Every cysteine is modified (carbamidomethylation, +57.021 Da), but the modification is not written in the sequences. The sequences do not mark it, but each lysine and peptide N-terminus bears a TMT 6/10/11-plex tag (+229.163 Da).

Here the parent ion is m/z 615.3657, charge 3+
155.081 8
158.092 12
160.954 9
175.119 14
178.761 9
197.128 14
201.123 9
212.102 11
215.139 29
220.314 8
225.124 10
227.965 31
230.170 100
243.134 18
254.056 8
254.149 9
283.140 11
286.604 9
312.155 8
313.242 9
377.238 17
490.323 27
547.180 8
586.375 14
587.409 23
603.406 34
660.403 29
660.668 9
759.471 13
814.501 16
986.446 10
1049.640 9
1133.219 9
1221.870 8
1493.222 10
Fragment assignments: y_1 +R 175.119 | y_6 660.403 | y_7 +V 759.471 | b_1 +F 377.238 | b_2 +L 490.323 | b_3 +I 603.406 | b_5 +PN 814.501 | y_1-NH3 158.092 | int(PNA) 283.140 | tag ion 230.170
Matches:
* FLIPNAAEVTALISR (confidence 99%)
Mods: only the fixed ones
Calculated mass: 1843.0770 Da
Matched intensity: 48%
Bonds covered: 7 of 14
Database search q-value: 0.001
Taxon: Drosophila melanogaster
Order not shown by the fragments: P4-N5, A6-E8, T10-S14

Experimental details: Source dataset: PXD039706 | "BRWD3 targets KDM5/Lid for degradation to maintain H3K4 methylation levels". Sample: Drosophila melanogaster. Sample details: material: embryos; time: 18-24 h after egg laying; extract: anti-HA immunoprecipitation; mixed conditions: BRWD3-HA IP and Oregon-R control IP, 3 replicates each. The digesting enzyme was trypsin. Which instrument and fragmentation? Orbitrap Fusion and HCD.